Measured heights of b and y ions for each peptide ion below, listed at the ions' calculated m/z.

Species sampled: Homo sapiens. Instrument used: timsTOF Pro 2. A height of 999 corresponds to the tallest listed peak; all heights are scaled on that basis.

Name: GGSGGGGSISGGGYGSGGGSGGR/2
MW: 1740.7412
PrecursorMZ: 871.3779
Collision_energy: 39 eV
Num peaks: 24
289.162 451 y3
373.147 542 b6
376.194 333 y4
490.237 429 y6
547.258 299 y7
630.284 824 b9
634.290 429 y8
691.312 999 y9
717.316 440 b10
774.338 248 b11
831.359 226 b12
854.375 316 y10
888.381 508 b13
911.397 282 y11
968.418 293 y12
1025.439 51 y13
1051.444 610 b14
1112.472 536 y14
1225.556 209 y15
1309.540 429 b18
1312.588 192 y16
1369.609 277 y17
1426.631 248 y18
1453.594 316 b20

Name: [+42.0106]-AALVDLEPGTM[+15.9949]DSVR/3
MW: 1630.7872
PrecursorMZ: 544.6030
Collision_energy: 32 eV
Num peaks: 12
397.245 455 b4
439.705 918 y8 2+
476.246 439 y4
512.271 999 b5
623.282 333 y5
724.329 666 y6
724.359 81 y13 2+
781.351 528 y7
878.404 999 y8
908.472 544 b9
1007.446 422 y9
1235.557 617 y11

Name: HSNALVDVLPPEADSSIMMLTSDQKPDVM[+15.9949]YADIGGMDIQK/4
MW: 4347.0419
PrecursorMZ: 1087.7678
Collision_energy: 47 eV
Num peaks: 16
523.262 967 b5
524.261 733 y10 2+
634.323 425 y5
691.344 531 y6
737.358 117 b7
748.366 691 y7
836.426 404 b8
861.450 648 y8
938.959 723 b18 2+
949.510 999 b9
976.477 786 y9
1111.545 584 b21 2+
1114.514 967 y20 2+
1155.061 595 b22 2+
1445.671 744 y26 2+
1458.722 425 b14

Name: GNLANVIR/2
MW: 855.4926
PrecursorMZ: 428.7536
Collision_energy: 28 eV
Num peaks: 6
285.156 238 b3
288.203 145 y2
387.271 135 y3
501.314 849 y4
572.352 999 y5
685.436 546 y6

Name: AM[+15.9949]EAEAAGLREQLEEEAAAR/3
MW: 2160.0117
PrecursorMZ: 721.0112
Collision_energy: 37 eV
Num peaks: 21
348.122 144 b3
419.159 380 b4
517.273 366 y5
548.202 196 b5
573.266 266 b11 2+
619.239 384 b6
637.296 436 b12 2+
646.315 266 y6
690.276 227 b7
736.379 393 y13 2+
758.359 340 b14 2+
771.897 659 y14 2+
775.358 188 y7
807.416 999 y15 2+
871.937 340 y16 2+
907.456 615 y17 2+
971.977 772 y18 2+
1016.501 79 y9
1045.495 401 y19 2+
1145.526 144 b11
1386.668 314 b13

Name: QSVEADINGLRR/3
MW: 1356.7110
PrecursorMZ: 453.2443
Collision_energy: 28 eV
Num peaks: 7
364.730 347 y6 2+
422.243 710 y7 2+
457.762 314 y8 2+
522.283 999 y9 2+
571.817 91 y10 2+
615.333 355 y11 2+
728.453 405 y6

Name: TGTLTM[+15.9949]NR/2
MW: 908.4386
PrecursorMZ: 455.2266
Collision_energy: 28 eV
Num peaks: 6
260.124 736 b3
436.197 757 y3
537.245 894 y4
650.329 999 y5
751.377 599 y6
808.398 641 y7

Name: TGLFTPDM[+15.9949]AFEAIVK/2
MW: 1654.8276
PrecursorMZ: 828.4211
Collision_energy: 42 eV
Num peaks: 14
246.181 518 y2
272.160 586 b3
419.229 259 b4
520.277 432 b5
706.413 290 y6
777.451 216 y7
924.486 432 y8
1039.513 265 y9
1097.497 55 b10
1136.566 999 y10
1237.613 524 y11
1297.577 370 b12
1384.682 382 y12
1410.661 123 b13